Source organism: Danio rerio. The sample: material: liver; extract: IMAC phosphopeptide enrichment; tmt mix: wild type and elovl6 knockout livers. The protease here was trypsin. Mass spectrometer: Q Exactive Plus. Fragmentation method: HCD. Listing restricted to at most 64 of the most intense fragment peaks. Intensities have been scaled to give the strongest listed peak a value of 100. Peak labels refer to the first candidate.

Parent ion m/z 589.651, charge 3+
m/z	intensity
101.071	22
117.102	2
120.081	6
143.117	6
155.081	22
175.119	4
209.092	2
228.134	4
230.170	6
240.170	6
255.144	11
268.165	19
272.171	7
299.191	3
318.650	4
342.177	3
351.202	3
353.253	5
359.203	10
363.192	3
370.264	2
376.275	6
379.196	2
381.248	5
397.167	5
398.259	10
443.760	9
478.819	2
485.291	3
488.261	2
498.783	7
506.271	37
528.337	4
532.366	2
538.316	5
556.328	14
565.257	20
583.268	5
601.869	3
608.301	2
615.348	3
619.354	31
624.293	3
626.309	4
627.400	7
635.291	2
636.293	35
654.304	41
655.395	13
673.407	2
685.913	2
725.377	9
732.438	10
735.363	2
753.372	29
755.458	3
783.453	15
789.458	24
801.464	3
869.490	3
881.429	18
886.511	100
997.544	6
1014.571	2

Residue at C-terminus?
That is arginine (R).

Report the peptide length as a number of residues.
Number of residues: 14.

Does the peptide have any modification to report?
Yes, record a TMT 6/10/11-plex tag on the N-terminus and phosphorylation on S1.

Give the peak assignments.
imm Q (101.071), imm F (120.081), int PG (155.081), y1 (175.119), int VQ (228.134), tag ion (230.170), y2-NH3 (255.144), int PGL (268.165), y2 (272.171), y3-NH3 (342.177), y3 (359.203), int PGLL (381.248), b1 (397.167), b2-H3PO4 (398.259), y8^2+ (443.760), b3-H3PO4 (485.291), y4-H2O (488.261), y9-H2O^2+ (498.783), y4 (506.271), b4-H3PO4 (556.328), b3-H2O (565.257), b3 (583.268), int PGLLFS (615.348), y5 (619.354), a4 (626.309), b4-H2O (636.293), b4 (654.304), b5-H3PO4 (655.395), a5 (725.377), y6 (732.438), b5-H2O (735.363), b5 (753.372), b6-H3PO4 (783.453), y7 (789.458), y8-NH3 (869.490), b6 (881.429), y8 (886.511), y9-NH3 (997.544), y9 (1014.571)

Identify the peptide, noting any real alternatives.
[TMT6plex]-S[Phospho]VSAVQPGLLFSPR
Confidence in the match: very high
Competing matches: none in contention

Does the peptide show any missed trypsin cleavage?
Missed cleavages: none.